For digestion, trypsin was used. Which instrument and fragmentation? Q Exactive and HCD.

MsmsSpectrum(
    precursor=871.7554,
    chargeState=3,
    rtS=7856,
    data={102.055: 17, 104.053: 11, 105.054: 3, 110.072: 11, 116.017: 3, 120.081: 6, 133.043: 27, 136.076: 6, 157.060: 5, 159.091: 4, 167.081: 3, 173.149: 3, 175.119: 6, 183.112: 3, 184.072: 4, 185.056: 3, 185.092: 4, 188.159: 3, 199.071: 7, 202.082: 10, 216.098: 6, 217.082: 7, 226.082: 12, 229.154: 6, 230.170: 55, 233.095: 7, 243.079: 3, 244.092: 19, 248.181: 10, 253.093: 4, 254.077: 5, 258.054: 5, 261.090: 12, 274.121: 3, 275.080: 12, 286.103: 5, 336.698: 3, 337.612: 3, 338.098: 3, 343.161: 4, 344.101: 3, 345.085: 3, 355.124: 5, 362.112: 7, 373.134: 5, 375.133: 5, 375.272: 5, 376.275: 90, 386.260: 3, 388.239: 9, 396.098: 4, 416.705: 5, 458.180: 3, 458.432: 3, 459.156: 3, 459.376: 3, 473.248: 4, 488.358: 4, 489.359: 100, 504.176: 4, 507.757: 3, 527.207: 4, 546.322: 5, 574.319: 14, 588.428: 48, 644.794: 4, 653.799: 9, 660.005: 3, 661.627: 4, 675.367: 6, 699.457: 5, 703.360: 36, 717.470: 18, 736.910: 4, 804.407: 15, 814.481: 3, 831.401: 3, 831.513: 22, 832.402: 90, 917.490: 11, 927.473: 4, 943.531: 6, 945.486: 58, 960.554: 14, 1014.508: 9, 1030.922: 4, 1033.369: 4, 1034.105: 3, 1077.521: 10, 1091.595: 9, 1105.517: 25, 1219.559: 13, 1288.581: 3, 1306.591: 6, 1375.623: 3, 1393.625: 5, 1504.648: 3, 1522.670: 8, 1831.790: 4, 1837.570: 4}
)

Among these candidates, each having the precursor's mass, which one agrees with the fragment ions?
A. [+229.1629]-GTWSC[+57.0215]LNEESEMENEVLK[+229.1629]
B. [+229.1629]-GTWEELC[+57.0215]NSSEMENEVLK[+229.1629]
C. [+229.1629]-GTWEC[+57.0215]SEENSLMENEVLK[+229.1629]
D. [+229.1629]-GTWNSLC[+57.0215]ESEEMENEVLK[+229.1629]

Answer: B
b and y ions matched in the spectrum: 12 for A, 17 for B, 11 for C and 11 for D.

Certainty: 99%
Identified fragments: 376.28: y(1), 489.36: y(2), 588.43: y(3), 717.47: y(4), 831.51: y(5), 960.55: y(6), 1091.60: y(7), 388.24: b(2), 574.32: b(3), 703.36: b(4), 832.40: b(5), 945.49: b(6), 1105.52: b(7), 1219.56: b(8), 1306.59: b(9), 1393.63: b(10), 1522.67: b(11), 699.46: y(4)-H2O, 814.48: y(5)-NH3, 943.53: y(6)-NH3, 927.47: b(6)-H2O, 1288.58: b(9)-H2O, 1375.62: b(10)-H2O, 1504.65: b(11)-H2O, 546.32: a(3), 675.37: a(4), 804.41: a(5), 917.49: a(6), 1077.52: a(7), 184.07: internal NS-H2O, 199.07: internal SE-H2O, 202.08: internal NS, 216.10: internal EN-CO, 217.08: internal SE, 226.08: internal EN-H2O, 233.10: internal EM-CO, 243.08: internal EM-H2O, 244.09: internal EN, 261.09: internal EM, 274.12: internal LC[+57.0215], 275.08: internal C[+57.0215]N, 343.16: internal NEV, 344.10: internal C[+57.0215]NS-H2O, 355.12: internal ENE-H2O, 362.11: internal C[+57.0215]NS, 373.13: internal ENE, 375.13: internal MEN, 504.18: internal EMEN, 102.06: Imm-E, 104.05: Imm-M, 133.04: Imm-C(cam), 159.09: Imm-W, 230.17: intact tag